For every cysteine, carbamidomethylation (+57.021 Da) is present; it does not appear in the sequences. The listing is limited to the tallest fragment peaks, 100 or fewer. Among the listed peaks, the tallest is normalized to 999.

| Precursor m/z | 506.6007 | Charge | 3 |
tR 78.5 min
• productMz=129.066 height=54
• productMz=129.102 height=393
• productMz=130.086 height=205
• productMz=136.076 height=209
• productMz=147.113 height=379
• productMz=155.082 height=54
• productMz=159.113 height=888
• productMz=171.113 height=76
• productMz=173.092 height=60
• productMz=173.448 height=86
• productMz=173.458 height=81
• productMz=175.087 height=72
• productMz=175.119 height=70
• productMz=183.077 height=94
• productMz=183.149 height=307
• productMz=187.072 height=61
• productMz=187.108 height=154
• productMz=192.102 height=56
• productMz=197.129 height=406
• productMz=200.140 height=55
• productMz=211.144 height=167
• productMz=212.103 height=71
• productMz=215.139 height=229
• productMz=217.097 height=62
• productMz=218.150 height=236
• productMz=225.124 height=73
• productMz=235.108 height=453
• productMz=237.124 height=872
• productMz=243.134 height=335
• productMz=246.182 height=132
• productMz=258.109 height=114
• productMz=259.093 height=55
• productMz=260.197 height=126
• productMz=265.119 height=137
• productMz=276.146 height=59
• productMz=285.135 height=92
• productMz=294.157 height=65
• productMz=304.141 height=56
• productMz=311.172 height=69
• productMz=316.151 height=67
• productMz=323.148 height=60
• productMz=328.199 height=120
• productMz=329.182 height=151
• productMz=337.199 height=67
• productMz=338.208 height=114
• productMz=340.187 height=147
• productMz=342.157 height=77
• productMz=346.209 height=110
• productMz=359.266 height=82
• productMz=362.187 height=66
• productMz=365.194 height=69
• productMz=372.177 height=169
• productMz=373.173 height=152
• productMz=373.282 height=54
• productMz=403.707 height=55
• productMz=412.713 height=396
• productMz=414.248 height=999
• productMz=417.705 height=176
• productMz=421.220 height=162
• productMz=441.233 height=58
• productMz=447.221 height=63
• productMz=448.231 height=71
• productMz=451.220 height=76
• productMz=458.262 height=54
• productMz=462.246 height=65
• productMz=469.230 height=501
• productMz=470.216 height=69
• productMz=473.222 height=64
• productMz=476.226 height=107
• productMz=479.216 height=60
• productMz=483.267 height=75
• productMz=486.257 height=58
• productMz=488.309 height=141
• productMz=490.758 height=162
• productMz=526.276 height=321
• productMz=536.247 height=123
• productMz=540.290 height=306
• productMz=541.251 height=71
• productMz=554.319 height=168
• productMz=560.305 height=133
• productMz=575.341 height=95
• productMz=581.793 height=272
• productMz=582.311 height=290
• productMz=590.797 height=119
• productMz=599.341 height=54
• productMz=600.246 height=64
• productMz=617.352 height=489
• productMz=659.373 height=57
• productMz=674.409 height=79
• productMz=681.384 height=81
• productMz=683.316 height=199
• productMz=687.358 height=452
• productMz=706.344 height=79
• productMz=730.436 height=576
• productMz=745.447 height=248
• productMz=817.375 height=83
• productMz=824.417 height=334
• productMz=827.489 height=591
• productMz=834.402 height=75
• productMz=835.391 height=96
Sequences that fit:
1. (-17.03)-QLLEAGVHFGHQAK (99%)
Mass error: +1.1 ppm
Cleavages seen: 12 of 13
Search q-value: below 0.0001
From protein: Small ribosomal subunit protein uS2 (rpsB, Q8RIH7)
Location: 8-21
Taxon: Fusobacterium nucleatum
Neutral mass: 1516.780 Da
Order not fixed by the main ion series: Q1-L2
Explained peaks:
129.102 → y1-H2O
130.086 → y1-NH3
147.113 → y1
197.129 → a2
200.140 → y2-H2O
218.150 → y2
225.124 → b2
258.109 → int EAG
294.157 → int GVH
323.148 → int GHQ
328.199 → y3-H2O
329.182 → y3-NH3
338.208 → b3
342.157 → int HFG
346.209 → y3
365.194 → int AGVH
412.713 → y7²⁺
462.246 → y8²⁺
470.216 → int FGHQ
479.216 → int HFGH
483.267 → y4
490.758 → y9²⁺
526.276 → y10²⁺
540.290 → y5
581.793 → y11-H2O²⁺
590.797 → y11²⁺
687.358 → y6
824.417 → y7
Probable second peptide in the scan: TYAVSDILK, charge 2, m/z 505.28; its peaks: y2 260.197, b2 265.119, y3 373.282, y4 488.309, y5 575.341, y6 674.409, y7 745.447

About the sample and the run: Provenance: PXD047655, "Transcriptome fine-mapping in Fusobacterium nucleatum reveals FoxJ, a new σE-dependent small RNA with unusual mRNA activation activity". The biological source of the sample is Fusobacterium nucleatum subsp. nucleatum ATCC 23726. The enzyme used for digestion was trypsin. Recorded with HCD fragmentation (instrument: Orbitrap Fusion).